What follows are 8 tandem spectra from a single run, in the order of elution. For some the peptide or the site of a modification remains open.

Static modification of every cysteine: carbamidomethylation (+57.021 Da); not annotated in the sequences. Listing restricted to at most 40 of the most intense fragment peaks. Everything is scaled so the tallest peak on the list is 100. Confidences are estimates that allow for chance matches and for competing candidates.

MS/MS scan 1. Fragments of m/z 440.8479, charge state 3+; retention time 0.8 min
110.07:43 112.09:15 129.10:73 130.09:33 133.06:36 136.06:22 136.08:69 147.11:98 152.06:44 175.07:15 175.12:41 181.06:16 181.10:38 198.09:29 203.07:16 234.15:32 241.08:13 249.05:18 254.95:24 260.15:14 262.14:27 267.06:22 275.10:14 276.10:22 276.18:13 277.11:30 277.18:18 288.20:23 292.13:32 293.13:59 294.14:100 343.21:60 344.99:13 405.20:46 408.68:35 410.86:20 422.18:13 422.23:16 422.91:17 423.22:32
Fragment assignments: 147.11 -> y1, 262.14 -> y2, 129.10 -> y1-H2O, 130.09 -> y1-NH3, 110.07 -> immonium H
Candidates: {"DQTSSHNSSDDK": "possible"}

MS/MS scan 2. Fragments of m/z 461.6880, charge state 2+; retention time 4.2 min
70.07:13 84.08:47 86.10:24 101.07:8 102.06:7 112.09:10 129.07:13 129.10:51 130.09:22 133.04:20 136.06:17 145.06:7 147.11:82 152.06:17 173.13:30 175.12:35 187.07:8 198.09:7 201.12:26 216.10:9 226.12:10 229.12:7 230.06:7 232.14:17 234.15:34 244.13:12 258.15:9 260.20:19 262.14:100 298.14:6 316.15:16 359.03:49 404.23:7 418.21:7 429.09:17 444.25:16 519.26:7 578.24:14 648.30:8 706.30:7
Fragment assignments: 175.12 -> y1, 404.23 -> y3, 519.26 -> y4, 648.30 -> y5, 133.04 -> a1, 101.07 -> immonium Q, 102.06 -> immonium E, 112.09 -> immonium R-NH3
Candidates: {"CNEDQTR": "probable"}
Share of listed intensity explained: 12%

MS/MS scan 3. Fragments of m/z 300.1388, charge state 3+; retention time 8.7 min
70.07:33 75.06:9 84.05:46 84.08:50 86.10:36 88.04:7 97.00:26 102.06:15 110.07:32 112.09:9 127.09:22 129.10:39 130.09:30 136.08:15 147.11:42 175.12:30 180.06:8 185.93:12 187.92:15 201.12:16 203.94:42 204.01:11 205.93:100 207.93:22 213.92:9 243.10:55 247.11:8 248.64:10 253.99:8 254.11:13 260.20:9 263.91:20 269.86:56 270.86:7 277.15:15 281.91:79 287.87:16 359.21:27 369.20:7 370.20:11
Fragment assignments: 175.12 -> y1, 359.21 -> y3, 248.64 -> y4 2+, 70.07 -> immonium P, 88.04 -> immonium D, 110.07 -> immonium H, 112.09 -> immonium R-NH3
Candidates: {"ADTDHPSR": "probable"}
Share of listed intensity explained: 15%

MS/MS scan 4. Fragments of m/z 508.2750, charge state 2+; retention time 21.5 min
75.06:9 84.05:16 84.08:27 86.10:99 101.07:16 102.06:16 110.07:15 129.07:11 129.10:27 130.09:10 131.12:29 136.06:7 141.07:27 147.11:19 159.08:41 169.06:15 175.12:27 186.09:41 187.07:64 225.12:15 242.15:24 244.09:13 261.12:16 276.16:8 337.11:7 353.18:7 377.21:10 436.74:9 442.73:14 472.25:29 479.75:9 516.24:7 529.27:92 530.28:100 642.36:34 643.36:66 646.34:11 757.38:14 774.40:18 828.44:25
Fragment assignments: 147.11 -> y1, 276.16 -> y2, 646.34 -> y5, 774.40 -> y6, 242.15 -> b2, 129.10 -> y1-H2O, 130.09 -> y1-NH3, 516.24 -> y4-NH3, 757.38 -> y6-NH3, 442.73 -> y7-H2O 2+, 225.12 -> b2-NH3, 353.18 -> b3-NH3, 84.05 -> immonium E-H2O, 84.08 -> immonium K-NH3, 86.10 -> immonium L/I, 101.07 -> immonium Q, 102.06 -> immonium E
Candidates: {"LQQLQEEK": "probable"}
Share of listed intensity explained: 33%

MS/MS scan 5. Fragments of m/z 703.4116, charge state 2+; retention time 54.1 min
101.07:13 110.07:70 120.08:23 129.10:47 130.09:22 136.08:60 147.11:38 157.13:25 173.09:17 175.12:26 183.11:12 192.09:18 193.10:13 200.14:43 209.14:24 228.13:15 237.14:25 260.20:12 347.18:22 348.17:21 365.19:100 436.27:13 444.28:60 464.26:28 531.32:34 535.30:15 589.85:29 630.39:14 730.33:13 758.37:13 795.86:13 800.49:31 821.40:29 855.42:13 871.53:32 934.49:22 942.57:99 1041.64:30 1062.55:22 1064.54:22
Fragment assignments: 147.11 -> y1, 260.20 -> y2, 444.28 -> y4, 531.32 -> y5, 630.39 -> y6, 800.49 -> y8, 871.53 -> y9, 436.27 -> y9 2+, 942.57 -> y10, 1041.64 -> y11, 589.85 -> y12 2+, 228.13 -> b2, 365.19 -> b3, 464.26 -> b4, 535.30 -> b5, 129.10 -> y1-H2O, 130.09 -> y1-NH3, 347.18 -> b3-H2O, 348.17 -> b3-NH3, 200.14 -> a2, 209.14 -> internal HV-CO, 237.14 -> internal HV, 110.07 -> immonium H
Candidates: {"LNHVAAGLVSPSLK": "confident"}
Share of listed intensity explained: 70%

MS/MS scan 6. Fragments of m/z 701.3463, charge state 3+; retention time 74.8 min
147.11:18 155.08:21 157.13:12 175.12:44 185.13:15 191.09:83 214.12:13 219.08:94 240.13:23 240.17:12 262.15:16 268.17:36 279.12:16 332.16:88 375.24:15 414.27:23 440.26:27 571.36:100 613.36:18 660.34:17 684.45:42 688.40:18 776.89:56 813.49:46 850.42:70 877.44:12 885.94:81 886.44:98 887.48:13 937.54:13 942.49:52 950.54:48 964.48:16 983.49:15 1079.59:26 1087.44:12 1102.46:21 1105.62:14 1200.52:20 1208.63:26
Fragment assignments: 175.12 -> y1, 262.15 -> y2, 375.24 -> y3, 571.36 -> y5, 813.49 -> y7, 950.54 -> y8, 1079.59 -> y9, 1208.63 -> y10, 776.89 -> y13 2+, 850.42 -> y14 2+, 885.94 -> y15 2+, 942.49 -> y16 2+, 219.08 -> b2, 332.16 -> b3, 660.34 -> y11-NH3 2+, 155.08 -> b2-CH4SO, 268.17 -> b3-CH4SO, 191.09 -> a2, 157.13 -> internal AL-CO, 185.13 -> internal AL, 886.44 -> y15 2+ 13C
Candidates: {"M[Oxidation]ALAFSEQEEHELPVLSR": "confident"}
Share of listed intensity explained: 75%

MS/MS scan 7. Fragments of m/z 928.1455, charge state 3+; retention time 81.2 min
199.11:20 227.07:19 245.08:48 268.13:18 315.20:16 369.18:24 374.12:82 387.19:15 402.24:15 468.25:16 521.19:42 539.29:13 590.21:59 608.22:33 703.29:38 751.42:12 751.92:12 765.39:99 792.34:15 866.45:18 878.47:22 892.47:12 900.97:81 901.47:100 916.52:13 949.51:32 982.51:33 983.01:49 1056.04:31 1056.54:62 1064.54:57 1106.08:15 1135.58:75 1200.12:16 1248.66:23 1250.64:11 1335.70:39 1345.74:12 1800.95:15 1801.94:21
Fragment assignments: 916.52 -> y9, 1345.74 -> y13, 751.42 -> y15 2+, 1800.95 -> y18, 900.97 -> y18 2+, 1056.04 -> y20 2+, 982.51 -> b9, 892.47 -> y18-NH3 2+, 751.92 -> y15 2+ 13C, 901.47 -> y18 2+ 13C, 1056.54 -> y20 2+ 13C, 1801.94 -> y18 13C
Candidates: {"SVPTSTVFYPSDGVATEKAVELAANTK": "possible"}

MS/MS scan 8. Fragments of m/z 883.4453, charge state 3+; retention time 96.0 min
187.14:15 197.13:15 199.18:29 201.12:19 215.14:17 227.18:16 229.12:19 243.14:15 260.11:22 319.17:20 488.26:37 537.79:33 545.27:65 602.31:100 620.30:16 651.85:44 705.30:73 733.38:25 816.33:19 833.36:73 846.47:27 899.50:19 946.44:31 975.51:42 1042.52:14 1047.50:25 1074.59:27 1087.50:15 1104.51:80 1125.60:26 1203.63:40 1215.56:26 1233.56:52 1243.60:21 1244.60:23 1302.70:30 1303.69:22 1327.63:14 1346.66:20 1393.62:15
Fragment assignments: 319.17 -> y3, 545.27 -> y5, 705.30 -> y6, 833.36 -> y7, 946.44 -> y8, 1047.50 -> y9, 1104.51 -> y10, 1233.56 -> y11, 1346.66 -> y12, 620.30 -> b5, 733.38 -> b6, 846.47 -> b7, 975.51 -> b8, 488.26 -> b8 2+, 1074.59 -> b9, 537.79 -> b9 2+, 1203.63 -> b10, 602.31 -> b10 2+, 1302.70 -> b11, 651.85 -> b11 2+, 816.33 -> y7-NH3, 1087.50 -> y10-NH3, 1215.56 -> y11-H2O, 187.14 -> internal TL-CO, 197.13 -> internal TL-H2O, 199.18 -> internal LL-CO, 201.12 -> internal EV-CO, 215.14 -> internal TL, 227.18 -> internal LL, 229.12 -> internal EV, 243.14 -> internal LE
Candidates: {"TMHHLLLEVEVIEGTLQCPESGR": "confident"}
Share of listed intensity explained: 86%

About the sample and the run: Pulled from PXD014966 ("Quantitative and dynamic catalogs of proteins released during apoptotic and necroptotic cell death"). Biological source: Homo sapiens. Urea denaturation and sonication, DTT reduction, iodoacetamide alkylation, LysC/trypsin overnight digestion, C18 StageTip cleanup; label-free LC-MS/MS on Orbitrap instruments. Recorded for this sample: time: 3 h; method: label-free. Digestion was done with trypsin. Precursors were fragmented using HCD.